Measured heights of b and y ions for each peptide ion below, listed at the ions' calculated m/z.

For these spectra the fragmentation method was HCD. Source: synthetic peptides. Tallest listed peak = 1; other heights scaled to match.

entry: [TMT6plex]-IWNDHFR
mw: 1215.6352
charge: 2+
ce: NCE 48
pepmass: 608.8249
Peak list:
175.119=1.000 y1
322.187=0.260 y2
343.254=0.520 b1
459.246=0.800 y3
529.334=0.150 b2
574.273=0.060 y4
643.377=0.150 b3
688.316=0.040 y5
758.403=0.460 b4
874.395=0.040 y6

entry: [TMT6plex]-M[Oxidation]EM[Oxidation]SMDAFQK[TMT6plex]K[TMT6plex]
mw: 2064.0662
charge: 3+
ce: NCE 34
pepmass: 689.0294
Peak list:
367.270=0.043 y2(2+)
376.276=0.149 y1
377.206=0.064 b1
431.300=0.085 y3(2+)
504.834=0.085 y4(2+)
506.248=0.021 b2
540.352=1.000 y5(2+)
597.866=0.043 y6(2+)
663.386=0.234 y7(2+)
706.902=0.085 y8(2+)
733.534=0.043 y2
780.420=0.021 y9(2+)
844.941=0.043 y10(2+)
861.592=0.021 y3
986.383=0.021 b6

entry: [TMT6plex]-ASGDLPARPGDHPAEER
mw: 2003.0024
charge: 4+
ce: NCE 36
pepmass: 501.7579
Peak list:
175.119=0.090 y1
301.151=0.400 y5(2+)
301.207=0.030 b1
304.162=0.140 y2
369.680=0.020 y6(2+)
388.239=0.010 b2
433.204=0.120 y3
444.553=0.060 y12(3+)
445.261=0.040 b3
468.579=0.010 b12(3+)
482.248=0.050 y13(3+)
499.285=0.040 b8(2+)
504.241=0.370 y4
560.288=0.530 b4
601.294=0.340 y5
617.800=0.030 y11(2+)
633.836=1.000 b11(2+)
666.326=0.210 y12(2+)
673.372=0.080 b5
702.365=0.200 b12(2+)
722.868=0.020 y13(2+)
738.353=0.060 y6
852.408=0.020 y16(2+)
1007.454=0.020 y9

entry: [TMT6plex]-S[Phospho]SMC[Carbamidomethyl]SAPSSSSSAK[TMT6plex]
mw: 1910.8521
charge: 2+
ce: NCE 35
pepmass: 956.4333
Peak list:
376.276=0.490 y1
397.169=0.210 b1
447.313=0.120 y2
484.201=0.040 b2
534.345=0.190 y3
615.241=0.090 b3
621.377=0.130 y4
649.316=0.060 y11(2+)
708.409=0.110 y5
795.441=0.120 y6
882.473=0.070 y7
933.341=0.060 b6
979.526=1.000 y8
1050.563=0.170 y9
1137.595=0.150 y10
1297.625=0.080 y11
1515.698=0.060 y13

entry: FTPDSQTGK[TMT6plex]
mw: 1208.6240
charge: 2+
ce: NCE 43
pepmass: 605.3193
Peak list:
249.123=0.060 b2
376.276=0.330 y1
433.297=0.980 y2
534.345=1.000 y3
662.403=0.220 y4
749.435=0.560 y5
864.462=0.360 y6
961.515=0.100 y7